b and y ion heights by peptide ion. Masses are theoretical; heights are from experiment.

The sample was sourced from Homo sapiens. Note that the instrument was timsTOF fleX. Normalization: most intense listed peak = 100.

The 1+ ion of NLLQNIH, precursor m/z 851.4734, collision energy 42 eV
696.404,100 (b6);
624.346,60 (y5);
583.320,48 (b5);
511.262,34 (y4);
383.204,77 (y3);
341.218,37 (b3)

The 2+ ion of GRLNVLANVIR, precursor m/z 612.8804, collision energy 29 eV
1011.631,26 (y9);
898.547,31 (y8);
838.489,12 (b8);
784.504,83 (y7);
685.436,100 (y6);
572.352,64 (y5);
387.271,94 (y3)

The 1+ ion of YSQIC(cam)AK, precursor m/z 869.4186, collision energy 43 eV
723.313,32 (b6);
706.355,75 (y6);
652.276,100 (b5);
619.323,77 (y5);
492.245,54 (b4);
491.265,68 (y4);
379.161,63 (b3);
378.181,62 (y3)